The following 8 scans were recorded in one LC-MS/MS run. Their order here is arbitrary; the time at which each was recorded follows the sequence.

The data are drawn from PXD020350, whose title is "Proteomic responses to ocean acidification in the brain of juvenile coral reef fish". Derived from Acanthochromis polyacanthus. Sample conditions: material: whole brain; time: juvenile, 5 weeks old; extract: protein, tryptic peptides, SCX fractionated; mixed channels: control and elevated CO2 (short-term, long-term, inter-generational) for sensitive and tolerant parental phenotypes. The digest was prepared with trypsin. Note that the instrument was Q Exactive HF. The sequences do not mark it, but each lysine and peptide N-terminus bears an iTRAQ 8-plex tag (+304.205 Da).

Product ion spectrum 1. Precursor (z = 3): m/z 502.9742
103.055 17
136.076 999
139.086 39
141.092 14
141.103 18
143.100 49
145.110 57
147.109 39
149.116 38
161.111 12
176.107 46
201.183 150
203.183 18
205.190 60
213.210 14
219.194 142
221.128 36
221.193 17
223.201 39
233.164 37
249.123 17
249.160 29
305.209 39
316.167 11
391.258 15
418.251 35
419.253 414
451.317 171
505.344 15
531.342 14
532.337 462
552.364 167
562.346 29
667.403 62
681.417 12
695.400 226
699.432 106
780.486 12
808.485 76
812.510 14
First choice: NIYLFTK
Confidence: confident, 99%
Next best: none close
Peak annotations: 136.076: imm(Y), 221.128: internal-FT-CO, 249.123: internal-FT, 305.209: whole tag, 391.258: a1, 419.253: b1, 451.317: y1, 532.337: b2, 552.364: y2, 667.403: a3, 681.417: y3-H2O, 695.400: b3, 699.432: y3, 780.486: a4, 808.485: b4, 812.510: y4
RT: 26.7 min

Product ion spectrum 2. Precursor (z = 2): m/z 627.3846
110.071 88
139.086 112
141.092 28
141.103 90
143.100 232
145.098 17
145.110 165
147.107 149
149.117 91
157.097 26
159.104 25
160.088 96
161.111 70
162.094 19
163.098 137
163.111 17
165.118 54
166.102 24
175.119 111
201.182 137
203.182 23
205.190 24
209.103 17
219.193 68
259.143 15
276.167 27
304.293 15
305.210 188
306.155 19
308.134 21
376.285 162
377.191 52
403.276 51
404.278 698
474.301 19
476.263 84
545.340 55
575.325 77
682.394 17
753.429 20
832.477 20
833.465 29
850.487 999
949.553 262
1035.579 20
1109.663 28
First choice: VPAHAVVTR
Confidence: confident, 99%
Next best: none close
Peak annotations: 110.071: imm(H), 175.119: y1, 209.103: internal-AH, 259.143: y2-NH3, 276.167: y2, 305.210: whole tag, 306.155: internal-PAH, 376.285: a1, 377.191: internal-PAHA, 404.278: b1, 474.301: y4, 476.263: internal-PAHAV, 545.340: y5, 575.325: internal-PAHAVV, 682.394: y6, 753.429: y7, 832.477: y8-H2O, 833.465: y8-NH3, 850.487: y8
RT: 11.3 min

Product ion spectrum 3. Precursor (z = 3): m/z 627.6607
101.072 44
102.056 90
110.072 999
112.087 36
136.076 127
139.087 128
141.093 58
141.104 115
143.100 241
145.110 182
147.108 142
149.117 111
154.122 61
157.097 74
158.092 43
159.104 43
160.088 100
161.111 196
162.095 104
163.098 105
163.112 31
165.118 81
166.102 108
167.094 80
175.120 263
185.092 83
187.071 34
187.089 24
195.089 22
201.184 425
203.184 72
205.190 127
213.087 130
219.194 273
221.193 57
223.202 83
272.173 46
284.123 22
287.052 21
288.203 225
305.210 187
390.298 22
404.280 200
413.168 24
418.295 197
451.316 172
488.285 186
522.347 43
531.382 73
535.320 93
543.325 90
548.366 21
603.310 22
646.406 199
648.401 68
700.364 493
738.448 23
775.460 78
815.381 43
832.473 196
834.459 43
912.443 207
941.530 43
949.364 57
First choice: LLDEGHPDPDAELR
Confidence: confident, 99%
Next best: none close
Peak annotations: 102.056: imm(E), 110.072: imm(H), 112.087: imm(R-NH3), 158.092: y1-NH3, 167.094: internal-GH-CO, 175.120: y1, 185.092: internal-PD-CO, 187.071: internal-EG, 195.089: internal-GH, 213.087: internal-PD, 284.123: internal-PDA, 288.203: y2, 305.210: whole tag, 390.298: a1, 413.168: internal-PDAE, 418.295: b1, 488.285: y4, 531.382: b2, 603.310: y5, 646.406: b3, 700.364: y6, 775.460: b4, 815.381: y7, 832.473: b5, 912.443: y8
RT: 22.6 min

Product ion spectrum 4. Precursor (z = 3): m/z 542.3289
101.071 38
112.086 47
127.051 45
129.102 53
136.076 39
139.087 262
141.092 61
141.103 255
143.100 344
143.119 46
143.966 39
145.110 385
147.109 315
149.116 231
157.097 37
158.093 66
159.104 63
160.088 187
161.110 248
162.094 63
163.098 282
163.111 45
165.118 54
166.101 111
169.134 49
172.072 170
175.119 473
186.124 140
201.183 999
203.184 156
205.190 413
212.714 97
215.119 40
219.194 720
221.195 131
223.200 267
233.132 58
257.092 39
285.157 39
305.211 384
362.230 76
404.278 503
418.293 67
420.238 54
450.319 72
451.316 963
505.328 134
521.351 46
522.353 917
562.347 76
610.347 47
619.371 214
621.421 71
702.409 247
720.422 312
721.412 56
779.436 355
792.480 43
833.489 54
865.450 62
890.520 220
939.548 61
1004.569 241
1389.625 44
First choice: VTGGTLGNVAK
Confidence: probable, 90%
Next best: none close
Peak annotations: 285.157: internal-LGN, 305.211: whole tag, 404.278: b1, 451.316: y1, 505.328: b2, 522.353: y2, 562.347: b3, 619.371: b4, 621.421: y3, 702.409: b5-H2O, 720.422: b5, 792.480: y5, 833.489: b6, 890.520: b7, 1004.569: b8
RT: 18.6 min

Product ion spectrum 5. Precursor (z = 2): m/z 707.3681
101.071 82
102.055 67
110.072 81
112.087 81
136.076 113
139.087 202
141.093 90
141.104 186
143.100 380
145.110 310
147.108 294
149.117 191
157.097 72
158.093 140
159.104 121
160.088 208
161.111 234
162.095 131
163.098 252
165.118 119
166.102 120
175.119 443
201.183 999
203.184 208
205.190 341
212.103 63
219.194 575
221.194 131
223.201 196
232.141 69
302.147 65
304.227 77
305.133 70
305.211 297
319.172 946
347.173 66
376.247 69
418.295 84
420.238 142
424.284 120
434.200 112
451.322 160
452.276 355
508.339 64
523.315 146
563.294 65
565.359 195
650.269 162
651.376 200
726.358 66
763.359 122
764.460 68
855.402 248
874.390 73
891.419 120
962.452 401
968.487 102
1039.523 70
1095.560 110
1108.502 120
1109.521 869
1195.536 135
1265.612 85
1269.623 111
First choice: FAQISEDSGR
Confidence: confident, 99%
Next best: none close
Peak annotations: 101.071: imm(Q), 102.055: imm(E), 112.087: imm(R-NH3), 158.093: y1-NH3, 175.119: y1, 232.141: y2, 302.147: y3-NH3, 305.211: whole tag, 319.172: y3, 424.284: a1, 434.200: y4, 452.276: b1, 523.315: b2, 650.269: y6, 651.376: b3, 763.359: y7, 764.460: b4, 874.390: y8-NH3, 891.419: y8, 962.452: y9, 1095.560: b7
RT: 19.9 min

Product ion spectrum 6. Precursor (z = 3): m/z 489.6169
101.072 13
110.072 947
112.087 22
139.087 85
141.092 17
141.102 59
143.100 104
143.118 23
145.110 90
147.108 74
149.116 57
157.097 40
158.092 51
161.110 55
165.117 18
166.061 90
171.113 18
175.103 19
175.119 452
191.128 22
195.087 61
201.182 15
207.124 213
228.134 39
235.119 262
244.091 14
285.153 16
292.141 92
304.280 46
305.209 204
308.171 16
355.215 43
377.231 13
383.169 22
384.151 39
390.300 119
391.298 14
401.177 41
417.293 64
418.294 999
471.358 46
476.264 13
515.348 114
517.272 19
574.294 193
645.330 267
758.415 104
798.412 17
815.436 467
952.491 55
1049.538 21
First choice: IPHGLAGVQDR
Confidence: confident, 99%
Next best: none close
Peak annotations: 101.072: imm(Q), 110.072: imm(H), 112.087: imm(R-NH3), 143.118: internal-GL-CO, 157.097: internal-GV, 158.092: y1-NH3, 171.113: internal-GL, 175.119: y1, 195.087: internal-HG, 207.124: internal-PH-CO, 228.134: internal-VQ, 235.119: internal-PH, 244.091: internal-QD, 285.153: internal-GVQ, 292.141: internal-PHG, 305.209: whole tag, 308.171: internal-HGL, 355.215: b4(2+), 390.300: a1, 401.177: y3-NH3, 418.294: b1, 476.264: internal-PHGLA, 515.348: b2, 517.272: y4, 574.294: y5, 645.330: y6, 758.415: y7, 798.412: y8-NH3, 815.436: y8, 952.491: y9, 1049.538: y10
RT: 17.0 min

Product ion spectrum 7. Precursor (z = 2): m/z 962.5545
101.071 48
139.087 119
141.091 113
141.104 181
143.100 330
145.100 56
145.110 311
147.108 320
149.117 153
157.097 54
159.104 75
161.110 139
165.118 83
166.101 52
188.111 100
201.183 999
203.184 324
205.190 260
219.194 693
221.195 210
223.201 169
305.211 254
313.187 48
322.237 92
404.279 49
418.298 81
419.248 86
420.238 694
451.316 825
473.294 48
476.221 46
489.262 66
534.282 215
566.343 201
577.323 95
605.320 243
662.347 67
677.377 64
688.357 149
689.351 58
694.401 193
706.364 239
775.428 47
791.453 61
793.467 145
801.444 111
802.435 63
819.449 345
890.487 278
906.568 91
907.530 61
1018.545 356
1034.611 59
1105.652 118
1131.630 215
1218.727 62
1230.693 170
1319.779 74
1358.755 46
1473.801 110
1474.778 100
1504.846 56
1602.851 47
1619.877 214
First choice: DNATLAQLVQDK
Confidence: confident, 99%
Next best: none close
Peak annotations: 101.071: imm(Q), 305.211: whole tag, 313.187: internal-LAQ, 420.238: b1, 451.316: y1, 534.282: b2, 566.343: y2, 577.323: a3, 605.320: b3, 677.377: y3-NH3, 688.357: b4-H2O, 694.401: y3, 706.364: b4, 791.453: a5, 793.467: y4, 801.444: b5-H2O, 819.449: b5, 890.487: b6, 1018.545: b7, 1034.611: y6, 1105.652: y7, 1131.630: b8, 1218.727: y8, 1230.693: b9, 1319.779: y9, 1358.755: b10, 1504.846: y11
RT: 27.1 min

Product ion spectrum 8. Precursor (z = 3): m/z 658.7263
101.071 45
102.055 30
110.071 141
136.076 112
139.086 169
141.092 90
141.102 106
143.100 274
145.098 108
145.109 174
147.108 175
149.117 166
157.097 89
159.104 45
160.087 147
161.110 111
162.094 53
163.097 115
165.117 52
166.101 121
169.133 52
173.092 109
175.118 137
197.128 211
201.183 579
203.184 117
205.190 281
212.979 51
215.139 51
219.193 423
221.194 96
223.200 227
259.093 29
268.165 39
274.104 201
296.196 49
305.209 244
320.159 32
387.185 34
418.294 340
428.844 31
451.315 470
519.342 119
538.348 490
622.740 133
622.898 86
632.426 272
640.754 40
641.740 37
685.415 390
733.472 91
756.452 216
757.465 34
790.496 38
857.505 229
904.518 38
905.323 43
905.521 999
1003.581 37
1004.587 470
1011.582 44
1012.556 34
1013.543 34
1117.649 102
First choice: LTLTGDVITAFSK
Confidence: confident, 99%
Next best: none close
Peak annotations: 145.098: internal-TA-CO, 173.092: internal-TA, 197.128: internal-TL-H2O, 215.139: internal-TL, 274.104: internal-TGD, 305.209: whole tag, 320.159: internal-TAF, 387.185: internal-LTGD, 418.294: b1, 451.315: y1, 519.342: b2, 538.348: y2, 632.426: b3, 685.415: y3, 733.472: b4, 756.452: y4, 790.496: b5, 857.505: y5, 905.521: b6, 1004.587: b7
RT: 36.0 min